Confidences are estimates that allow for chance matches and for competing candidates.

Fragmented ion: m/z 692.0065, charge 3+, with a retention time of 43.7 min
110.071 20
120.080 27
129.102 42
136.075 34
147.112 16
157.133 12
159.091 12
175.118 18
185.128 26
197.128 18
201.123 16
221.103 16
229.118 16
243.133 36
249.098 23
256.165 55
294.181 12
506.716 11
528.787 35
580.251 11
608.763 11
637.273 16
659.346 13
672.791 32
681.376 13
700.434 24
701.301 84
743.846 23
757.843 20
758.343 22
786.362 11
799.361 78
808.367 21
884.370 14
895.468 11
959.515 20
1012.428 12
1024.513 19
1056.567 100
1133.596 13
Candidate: SC[Carbamidomethyl]RDEHVQFGGAGITVVEL
Confidence in the match: 99%
Mods: carbamidomethylation on C2; Formula: C88H140N26O30S; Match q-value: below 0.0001; Taxon: Prevotella intermedia; Observed mass: 2072.998 Da; Order not fixed by the main ion series: S1-V7, V16-L19
Annotation: b7 884.370; b8 1012.428; b8^2+ 506.716; b9^2+ 580.251; b10^2+ 608.763; b11^2+ 637.273; b12^2+ 672.791; b13^2+ 701.301; b14^2+ 757.843; b15^2+ 808.367; y2-H2O 243.133; b15-H2O^2+ 799.361; immonium H 110.071; immonium F 120.080; b14^2+ 13C 758.343
Probably mixed in: ALAAPGSDADLILR [z=2] - y1 175.118; b2 185.128; b3 256.165; y6 700.434; y9 959.515; y10 1056.567

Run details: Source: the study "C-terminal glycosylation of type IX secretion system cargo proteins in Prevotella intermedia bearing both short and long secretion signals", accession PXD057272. The sample comes from Prevotella intermedia ATCC 25611 = DSM 20706. Experimental condition: strain: ATCC 25611; medium: brain-heart infusion and tryptic soy broth with hemin, vitamin K and cysteine; time: 24 h growth. Digested with trypsin. MS instrument: Orbitrap Fusion Lumos.